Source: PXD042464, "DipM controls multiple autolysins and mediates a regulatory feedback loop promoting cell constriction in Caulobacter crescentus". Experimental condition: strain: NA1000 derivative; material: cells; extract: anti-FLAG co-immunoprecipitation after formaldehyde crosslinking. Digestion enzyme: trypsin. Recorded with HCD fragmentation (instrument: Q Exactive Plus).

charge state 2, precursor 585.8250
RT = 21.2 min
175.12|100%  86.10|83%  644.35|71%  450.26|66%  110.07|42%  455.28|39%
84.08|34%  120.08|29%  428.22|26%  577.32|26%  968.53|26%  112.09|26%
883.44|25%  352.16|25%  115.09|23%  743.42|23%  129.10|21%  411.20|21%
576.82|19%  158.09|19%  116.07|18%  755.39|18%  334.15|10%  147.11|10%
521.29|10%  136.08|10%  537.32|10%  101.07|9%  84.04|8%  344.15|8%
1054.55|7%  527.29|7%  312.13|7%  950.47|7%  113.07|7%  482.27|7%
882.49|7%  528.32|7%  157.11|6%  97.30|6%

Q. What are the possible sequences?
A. VGDRVPMQIR
Posterior probability: 99%

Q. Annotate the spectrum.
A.
ion	m/z
y(1)	175.12
y(5)	644.35
y(6)	743.42
y(7)^2	450.26
b(4)	428.22
b(5)	527.29
b(7)	755.39
b(8)	883.44
y(1)-H2O	157.11
y(1)-NH3	158.09
y(7)-NH3	882.49
y(9)-NH3	1054.55
b(4)-NH3	411.20
a(2)	129.10
precursor-H2O^2	576.82
imm Q-NH3	84.04
imm L/I	86.10
imm Q	101.07
imm R-NH3	112.09
precursor-H2O^2 isotope	577.32

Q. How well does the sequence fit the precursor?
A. We calculate m/z 585.8242, so the error is +1.3 ppm.

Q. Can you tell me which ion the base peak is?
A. The ion y(1) gives the peak at m/z 175.12; it corresponds to the last residue (R), charge 1+.